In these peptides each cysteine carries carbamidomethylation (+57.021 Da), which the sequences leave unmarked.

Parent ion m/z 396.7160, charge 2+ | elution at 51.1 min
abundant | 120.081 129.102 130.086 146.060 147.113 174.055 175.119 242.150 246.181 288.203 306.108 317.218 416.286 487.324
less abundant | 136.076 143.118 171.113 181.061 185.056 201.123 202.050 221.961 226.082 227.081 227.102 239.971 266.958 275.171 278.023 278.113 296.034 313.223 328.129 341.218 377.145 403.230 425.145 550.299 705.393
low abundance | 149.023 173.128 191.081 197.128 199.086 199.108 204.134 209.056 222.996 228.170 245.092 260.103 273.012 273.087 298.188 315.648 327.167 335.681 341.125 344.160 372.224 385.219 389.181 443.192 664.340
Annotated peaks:
147.113  y1 +K
246.181  y2 +V
416.286  y4 +AV
487.324  y5 +A
209.056  b2 +AD[+21.9819]
306.108  b3 +P
377.145  b4 +A
129.102  y1-H2O
130.086  y1-NH3
228.170  y2-H2O
181.061  a2
278.113  a3
242.150  int. AAV
341.218  int. AAVV
Proposed sequence: ADPAAVVK and a sodium ion in place of a proton (+21.982 Da), position not fixed by the fragments
Confidence in the match: 0.90
Next best: none found
Protein match: Actin filament-associated protein 1 (AFAP1, Q8N556)
Position in protein: 537-544

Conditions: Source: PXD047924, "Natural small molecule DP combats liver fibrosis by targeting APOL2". This one is from Homo sapiens. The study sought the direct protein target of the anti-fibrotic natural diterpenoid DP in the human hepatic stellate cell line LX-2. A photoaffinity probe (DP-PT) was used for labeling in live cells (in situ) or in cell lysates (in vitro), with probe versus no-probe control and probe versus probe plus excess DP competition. Sample details: strain: LX-2; material: hepatic stellate cells (live-cell labeling); comparison: 20 µM DP-PT probe versus 20 µM DP-PT probe plus 100 µM DP. The digesting enzyme was trypsin. Spectra were acquired by HCD fragmentation; the instrument was Q Exactive.